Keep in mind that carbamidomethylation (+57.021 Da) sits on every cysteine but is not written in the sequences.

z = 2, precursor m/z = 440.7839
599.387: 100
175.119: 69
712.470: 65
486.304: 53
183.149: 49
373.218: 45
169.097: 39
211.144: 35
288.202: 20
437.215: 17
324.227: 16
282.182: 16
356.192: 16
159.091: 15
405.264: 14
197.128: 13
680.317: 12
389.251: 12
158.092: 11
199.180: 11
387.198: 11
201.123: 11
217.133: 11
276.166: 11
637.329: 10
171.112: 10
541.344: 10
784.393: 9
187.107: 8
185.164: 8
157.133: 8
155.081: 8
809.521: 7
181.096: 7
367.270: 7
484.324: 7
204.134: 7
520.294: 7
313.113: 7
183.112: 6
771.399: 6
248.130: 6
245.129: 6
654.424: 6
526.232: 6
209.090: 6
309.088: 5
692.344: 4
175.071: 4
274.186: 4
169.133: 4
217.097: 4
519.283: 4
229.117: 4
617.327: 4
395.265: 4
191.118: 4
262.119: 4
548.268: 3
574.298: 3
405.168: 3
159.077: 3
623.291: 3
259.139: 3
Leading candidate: APLLLPTR
How sure: 0.99
Mods: none
Molecular formula: C41H73N11O10
Monoisotopic mass: 879.5542 Da
Precursor error: -1.1 ppm
Intensity explained: 62%
Cleavages seen: 7 of 7
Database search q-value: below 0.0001
Protein match: ATPase (SPO0518, Q5LW25)
Species: Ruegeria pomeroyi
Assigned peaks: [(599.387, "y5"), (175.119, "y1"), (712.470, "y6"), (486.304, "y4"), (183.149, "internal-PL-CO"), (373.218, "y3"), (169.097, "b2"), (211.144, "internal-PL"), (324.227, "internal-PLL"), (282.182, "b3"), (356.192, "y3-NH3"), (405.264, "y7++"), (158.092, "y1-NH3"), (276.166, "y2"), (809.521, "y7"), (367.270, "a4"), (395.265, "b4"), (259.139, "y2-NH3")]

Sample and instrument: Species listed for the study: Alteromonas macleodii and Ruegeria pomeroyi DSS-3. The sample: strain: DSS-3; material: cells; medium: acetate. The digestion used trypsin. Instrument | Orbitrap Fusion.